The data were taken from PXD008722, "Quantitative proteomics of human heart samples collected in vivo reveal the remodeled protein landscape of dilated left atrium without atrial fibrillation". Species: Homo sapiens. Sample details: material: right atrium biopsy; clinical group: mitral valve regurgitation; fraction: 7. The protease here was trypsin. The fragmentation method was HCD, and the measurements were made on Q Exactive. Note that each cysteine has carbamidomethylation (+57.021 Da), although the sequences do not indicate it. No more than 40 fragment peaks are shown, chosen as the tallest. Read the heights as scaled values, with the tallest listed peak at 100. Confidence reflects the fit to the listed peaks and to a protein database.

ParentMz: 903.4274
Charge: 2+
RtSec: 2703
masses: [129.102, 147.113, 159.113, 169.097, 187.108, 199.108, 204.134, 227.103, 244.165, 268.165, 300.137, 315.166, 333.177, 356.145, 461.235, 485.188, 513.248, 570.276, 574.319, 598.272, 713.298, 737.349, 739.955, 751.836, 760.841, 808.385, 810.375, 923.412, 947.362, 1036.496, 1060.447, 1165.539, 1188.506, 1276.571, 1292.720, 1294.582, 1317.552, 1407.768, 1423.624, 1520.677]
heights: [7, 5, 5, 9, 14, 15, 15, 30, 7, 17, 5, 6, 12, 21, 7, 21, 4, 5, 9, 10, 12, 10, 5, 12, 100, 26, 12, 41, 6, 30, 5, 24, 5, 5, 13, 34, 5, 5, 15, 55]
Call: VSVPEEELDAM(+31.99)LQEGK
ID confidence: 90%
PTMs: dioxidation on M11 | Formula: C75H124N18O31S | Mass error: +0.1 ppm | Explained intensity: 90% | Species: Homo sapiens
Peak identities: 129.102 y(1)-H2O; 147.113 y(1); 159.113 a(2); 169.097 b(2)-H2O; 187.108 b(2); 199.108 PE-CO internal; 204.134 y(2); 227.103 PE internal; 268.165 b(3)-H2O; 315.166 y(3)-H2O; 333.177 y(3); 356.145 PEE internal; 461.235 y(4); 485.188 PEEE internal; 574.319 y(5); 598.272 PEEEL internal; 713.298 PEEELD internal; 737.349 y(6); 751.836 y(13)-H2O^2; 760.841 y(13)^2; 808.385 y(7); 810.375 y(14)^2; 923.412 y(8); 1036.496 y(9); 1165.539 y(10); 1276.571 y(11)-H2O; 1294.582 y(11); 1423.624 y(12); 1520.677 y(13)